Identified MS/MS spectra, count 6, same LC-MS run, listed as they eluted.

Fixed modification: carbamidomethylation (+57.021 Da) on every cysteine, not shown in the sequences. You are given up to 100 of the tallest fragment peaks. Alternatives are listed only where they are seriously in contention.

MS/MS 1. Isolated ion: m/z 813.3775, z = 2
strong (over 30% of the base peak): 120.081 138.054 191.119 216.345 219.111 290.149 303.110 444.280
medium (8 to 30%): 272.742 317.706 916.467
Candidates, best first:
- FAAM[+15.9949]TGDGVNDSPSLK - fairly high, 90%
Fragment matches:
120.081: immonium F
219.111: b(2)
444.280: y(4)
290.149: b(3)
191.119: a(2)
916.467: y(9)

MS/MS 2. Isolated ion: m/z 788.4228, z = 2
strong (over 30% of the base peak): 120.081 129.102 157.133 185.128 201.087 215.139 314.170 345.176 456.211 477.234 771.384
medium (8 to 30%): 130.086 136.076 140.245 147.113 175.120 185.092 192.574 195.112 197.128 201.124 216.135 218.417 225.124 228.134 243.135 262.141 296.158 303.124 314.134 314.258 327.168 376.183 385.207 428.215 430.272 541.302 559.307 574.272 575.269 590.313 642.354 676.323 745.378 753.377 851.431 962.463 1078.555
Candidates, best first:
- IAELAVQNFITNDK - high, 99%
Fragment matches:
185.128: b(2)
314.170: b(3)
129.102: y(1)-H2O
157.133: a(2)
477.234: y(4)
120.081: immonium F
851.431: y(7)
385.207: AELA internal
376.183: y(3)
147.113: y(1)
1078.555: y(9)
590.313: y(5)
130.086: y(1)-NH3
962.463: y(8)-NH3
262.141: y(2)
296.158: b(3)-H2O

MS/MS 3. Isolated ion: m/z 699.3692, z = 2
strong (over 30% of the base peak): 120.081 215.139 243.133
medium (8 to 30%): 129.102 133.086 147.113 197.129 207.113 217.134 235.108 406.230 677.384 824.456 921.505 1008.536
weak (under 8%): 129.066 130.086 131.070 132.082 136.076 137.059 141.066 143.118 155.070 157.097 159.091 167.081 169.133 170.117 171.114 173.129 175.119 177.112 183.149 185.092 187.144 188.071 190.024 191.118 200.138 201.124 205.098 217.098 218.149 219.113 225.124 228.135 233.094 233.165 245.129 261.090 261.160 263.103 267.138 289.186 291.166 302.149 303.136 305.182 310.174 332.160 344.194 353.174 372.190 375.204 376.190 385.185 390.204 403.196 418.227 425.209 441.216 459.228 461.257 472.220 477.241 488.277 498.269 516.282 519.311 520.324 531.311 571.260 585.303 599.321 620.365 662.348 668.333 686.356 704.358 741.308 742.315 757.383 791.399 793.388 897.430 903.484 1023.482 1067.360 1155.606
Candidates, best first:
- ELFSPFGTITSAK - high, 99%
Fragment matches:
120.081: immonium F
215.139: a(2)
243.133: b(2)
921.505: y(9)
677.384: y(7)
235.108: FS internal
406.230: y(4)
824.456: y(8)
217.134: PF-CO internal
129.102: y(1)-H2O
147.113: y(1)
207.113: FS-CO internal
1008.536: y(10)
225.124: b(2)-H2O
305.182: y(3)
217.098: FS-H2O internal
130.086: y(1)-NH3
519.311: y(5)
403.196: PFGT internal
245.129: PF internal
372.190: b(3)-H2O
1155.606: y(11)
218.149: y(2)
459.228: b(4)-H2O
157.097: SP-CO internal
302.149: PFG internal
205.098: FG internal
167.081: SP-H2O internal
516.282: PFGTI internal
185.092: SP internal
461.257: y(9)++
201.124: y(2)-NH3
390.204: b(3)
620.365: y(6)
200.138: y(2)-H2O
332.160: FSP internal
261.160: LF internal
233.165: LF-CO internal

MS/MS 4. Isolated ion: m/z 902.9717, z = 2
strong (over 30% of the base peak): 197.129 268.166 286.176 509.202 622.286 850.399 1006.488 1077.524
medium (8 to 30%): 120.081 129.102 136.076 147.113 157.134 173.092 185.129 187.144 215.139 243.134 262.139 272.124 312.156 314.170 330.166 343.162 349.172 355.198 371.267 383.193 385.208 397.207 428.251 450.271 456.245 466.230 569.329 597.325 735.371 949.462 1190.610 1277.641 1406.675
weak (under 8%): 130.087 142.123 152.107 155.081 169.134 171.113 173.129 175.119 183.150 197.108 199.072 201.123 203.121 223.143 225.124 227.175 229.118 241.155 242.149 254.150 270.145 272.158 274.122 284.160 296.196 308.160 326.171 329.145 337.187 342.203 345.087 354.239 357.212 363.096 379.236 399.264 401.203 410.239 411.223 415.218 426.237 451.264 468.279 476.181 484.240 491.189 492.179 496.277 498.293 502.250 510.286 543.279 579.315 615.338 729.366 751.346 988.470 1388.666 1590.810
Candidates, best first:
- LTAIESLAGVDILCSDK - high, 99%
Fragment matches:
268.166: b(3)-H2O
197.129: b(2)-H2O
509.202: y(4)
1006.488: y(9)
1077.524: y(10)
622.286: y(5)
850.399: y(7)
286.176: b(3)
735.371: y(6)
157.134: AI-CO internal
215.139: b(2)
185.129: AI internal
371.267: a(4)
349.172: y(3)
1277.641: y(12)
243.134: IE internal
343.162: AGVD internal
312.156: IES-H2O internal
129.102: y(1)-H2O
187.144: a(2)
1406.675: y(13)
262.139: y(2)
597.325: b(6)-H2O
466.230: y(8)-H2O++
949.462: y(8)
1190.610: y(11)
330.166: IES internal
385.208: GVDI internal
173.092: TA internal
314.170: AIE internal
272.124: GVD internal
147.113: y(1)
201.123: SL internal
401.203: AIES internal
415.218: TAIE internal
229.118: DI internal
130.087: y(1)-NH3
476.181: LCSD internal
173.129: SL-CO internal
399.264: b(4)
363.096: CSD internal
274.122: LC internal
1388.666: y(13)-H2O
491.189: y(4)-H2O
342.203: DIL internal
988.470: y(9)-H2O
242.149: LAG internal
345.087: CSD-H2O internal
492.179: y(4)-NH3
227.175: IL internal
1590.810: y(15)
155.081: TA-H2O internal
225.124: IE-H2O internal
615.338: b(6)

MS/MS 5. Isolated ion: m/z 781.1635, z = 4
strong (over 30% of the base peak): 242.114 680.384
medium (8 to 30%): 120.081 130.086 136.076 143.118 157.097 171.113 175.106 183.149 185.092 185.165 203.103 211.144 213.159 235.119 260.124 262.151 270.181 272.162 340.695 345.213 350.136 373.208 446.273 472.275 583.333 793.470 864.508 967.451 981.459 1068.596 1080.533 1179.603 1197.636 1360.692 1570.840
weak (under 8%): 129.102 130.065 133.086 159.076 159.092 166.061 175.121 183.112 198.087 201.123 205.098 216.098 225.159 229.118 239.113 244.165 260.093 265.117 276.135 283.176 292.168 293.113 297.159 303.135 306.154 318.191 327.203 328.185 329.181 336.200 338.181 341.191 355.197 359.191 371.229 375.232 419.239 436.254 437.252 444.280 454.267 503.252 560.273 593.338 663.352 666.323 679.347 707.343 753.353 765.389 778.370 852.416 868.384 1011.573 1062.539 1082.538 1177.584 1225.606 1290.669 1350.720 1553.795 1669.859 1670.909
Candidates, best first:
- TTGIVLDSGDGVTHVVPIYEGFALPHAISR - high, 99%
Fragment matches:
680.384: y(6)
242.114: b(3)-H2O
120.081: immonium F
345.213: a(4)
136.076: immonium Y
260.124: b(3)
185.092: b(2)-H2O
1068.596: y(10)
143.118: GI-CO internal
203.103: b(2)
864.508: y(8)
183.149: PI-CO internal
175.106: a(2)
185.165: IV-CO internal
171.113: GI internal
793.470: y(7)
373.208: b(4)
211.144: PI internal
446.273: y(4)
1570.840: y(14)
157.097: GV internal
270.181: GIV internal
213.159: IV internal
350.136: YEG internal
583.333: y(5)
1197.636: y(11)
262.151: y(2)
1360.692: y(12)
472.275: b(5)
235.119: PH internal
272.162: TGI internal
340.695: y(6)++
293.113: YE internal
338.181: VTH internal
437.252: VTHV internal
503.252: PIYE internal
454.267: b(5)-H2O
276.135: GFA internal
1011.573: y(9)
375.232: y(3)
355.197: b(4)-H2O
328.185: VLD internal
560.273: PIYEG internal
159.076: TG internal
663.352: y(6)-NH3
201.123: VT internal
444.280: a(5)
239.113: TH internal
205.098: GF internal
229.118: LD internal
129.102: GV-CO internal
371.229: TGIV internal
292.168: y(5)++
707.343: PIYEGF internal
183.112: VT-H2O internal
265.117: YE-CO internal
175.121: y(1)
1553.795: y(14)-NH3
306.154: PHA internal
419.239: ALPH internal

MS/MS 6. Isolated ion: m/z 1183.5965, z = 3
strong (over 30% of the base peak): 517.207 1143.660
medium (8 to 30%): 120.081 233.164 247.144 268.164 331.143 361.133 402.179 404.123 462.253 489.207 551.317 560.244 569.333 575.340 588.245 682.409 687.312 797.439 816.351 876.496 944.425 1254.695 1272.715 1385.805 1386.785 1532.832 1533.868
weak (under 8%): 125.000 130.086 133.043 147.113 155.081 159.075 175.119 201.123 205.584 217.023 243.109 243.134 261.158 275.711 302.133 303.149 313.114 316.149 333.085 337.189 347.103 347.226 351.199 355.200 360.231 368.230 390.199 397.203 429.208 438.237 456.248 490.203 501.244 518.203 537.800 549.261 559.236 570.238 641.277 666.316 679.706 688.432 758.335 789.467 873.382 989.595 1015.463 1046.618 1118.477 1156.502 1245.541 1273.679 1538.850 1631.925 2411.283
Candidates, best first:
- ADCGIAVEGATEAAQSASDIVFLEPGLSTIIDSIK - high, 99%
Fragment matches:
1143.660: y(11)
517.207: b(5)
588.245: b(6)
687.312: b(7)
1272.715: y(12)
575.340: y(5)
876.496: y(8)
331.143: CGI internal
233.164: FL-CO internal
462.253: y(4)
816.351: b(8)
120.081: immonium F
404.123: b(4)
361.133: SASD internal
247.144: VF internal
1532.832: y(14)
1254.695: y(12)-H2O
402.179: CGIA internal
569.333: PGLSTI internal
944.425: b(10)
1385.805: y(13)
268.164: PGL internal
347.103: b(3)
155.081: PG internal
243.134: LE internal
347.226: y(3)
355.200: PGLS internal
1631.925: y(15)
1156.502: b(12)-H2O
261.158: FL internal
688.432: y(6)
201.123: LS internal
316.149: SDI internal
873.382: b(9)
147.113: y(1)
789.467: y(7)
1245.541: b(13)
989.595: y(9)
1046.618: y(10)
390.199: FLE internal
159.075: a(2)
570.238: b(6)-H2O
130.086: y(1)-NH3
456.248: PGLST internal
333.085: DCG internal
302.133: ATE internal
360.231: IVF internal
133.043: immonium C(cam)

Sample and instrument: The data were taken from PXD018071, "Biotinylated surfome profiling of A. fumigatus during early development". organism=Aspergillus fumigatus CEA10. Digestion enzyme: trypsin. Analysis was carried out on Q Exactive HF.